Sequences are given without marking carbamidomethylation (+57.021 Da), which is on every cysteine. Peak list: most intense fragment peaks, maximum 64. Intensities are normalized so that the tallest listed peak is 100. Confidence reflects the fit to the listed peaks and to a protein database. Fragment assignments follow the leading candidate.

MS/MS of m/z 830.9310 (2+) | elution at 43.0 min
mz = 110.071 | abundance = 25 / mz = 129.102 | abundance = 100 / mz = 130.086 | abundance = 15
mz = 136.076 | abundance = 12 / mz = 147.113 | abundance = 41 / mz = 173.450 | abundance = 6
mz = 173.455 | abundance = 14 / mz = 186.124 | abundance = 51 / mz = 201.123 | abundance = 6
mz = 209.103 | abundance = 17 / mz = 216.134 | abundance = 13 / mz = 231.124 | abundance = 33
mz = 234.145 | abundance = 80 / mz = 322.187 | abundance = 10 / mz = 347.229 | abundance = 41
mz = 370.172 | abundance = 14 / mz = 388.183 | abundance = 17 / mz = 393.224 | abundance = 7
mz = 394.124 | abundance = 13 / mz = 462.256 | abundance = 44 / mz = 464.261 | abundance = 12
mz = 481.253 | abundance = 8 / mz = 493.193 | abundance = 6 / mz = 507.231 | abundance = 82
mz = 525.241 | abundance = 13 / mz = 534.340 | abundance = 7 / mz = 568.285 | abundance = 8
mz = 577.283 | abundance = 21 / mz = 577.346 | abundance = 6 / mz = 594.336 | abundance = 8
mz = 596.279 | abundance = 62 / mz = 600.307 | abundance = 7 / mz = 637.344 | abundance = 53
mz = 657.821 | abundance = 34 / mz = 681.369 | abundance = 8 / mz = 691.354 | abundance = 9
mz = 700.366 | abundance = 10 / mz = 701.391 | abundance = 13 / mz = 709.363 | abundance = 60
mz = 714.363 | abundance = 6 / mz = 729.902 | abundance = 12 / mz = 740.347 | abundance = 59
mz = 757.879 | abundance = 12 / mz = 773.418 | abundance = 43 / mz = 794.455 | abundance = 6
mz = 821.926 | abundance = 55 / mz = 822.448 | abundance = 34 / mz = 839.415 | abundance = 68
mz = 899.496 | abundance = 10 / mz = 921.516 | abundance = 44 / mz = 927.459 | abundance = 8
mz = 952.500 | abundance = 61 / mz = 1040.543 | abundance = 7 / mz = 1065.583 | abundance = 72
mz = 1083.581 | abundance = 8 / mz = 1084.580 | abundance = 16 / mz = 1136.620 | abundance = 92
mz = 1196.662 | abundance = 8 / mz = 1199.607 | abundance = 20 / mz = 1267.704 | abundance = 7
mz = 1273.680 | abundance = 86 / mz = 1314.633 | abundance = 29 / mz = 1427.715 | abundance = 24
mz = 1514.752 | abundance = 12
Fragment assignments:
110.071  immonium H
129.102  y(1)-H2O
130.086  y(1)-NH3
136.076  immonium Y
147.113  y(1)
186.124  GK internal
201.123  LS internal
209.103  HA internal
216.134  y(2)-H2O
234.145  y(2)
322.187  HAL internal
347.229  y(3)
370.172  b(4)-H2O
388.183  b(4)
394.124  YDD internal
462.256  y(4)
493.193  VYDD internal
507.231  b(5)-H2O
525.241  b(5)
568.285  a(6)
577.283  y(5)
596.279  b(6)
600.307  b(11)++
637.344  y(11)++
657.821  b(12)++
681.369  a(7)
691.354  b(7)-H2O
701.391  y(12)++
709.363  b(7)
714.363  b(13)++
729.902  y(13)++
740.347  y(6)
757.879  b(14)++
773.418  y(14)++
794.455  a(8)
821.926  precursor-H2O++
822.448  b(8)
839.415  y(7)
921.516  b(9)
952.500  y(8)
1065.583  y(9)
1084.580  b(10)
1136.620  y(10)
1199.607  b(11)
1273.680  y(11)
1314.633  b(12)
1427.715  b(13)
1514.752  b(14)
Leading candidate: DSGKHALIVYDDLSK (0.99)
Calculated monoisotopic mass: 1659.8468 Da
Precursor mass error: +0.4 ppm
Species: Sulfurospirillum multivorans
Measured neutral mass: 1659.847 Da

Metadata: Organisms in this study: Sulfurospirillum multivorans and Sulfurospirillum cavolei NBRC 109482. Digestion protease: trypsin. MS2 spectra: HCD, acquired on Orbitrap Fusion.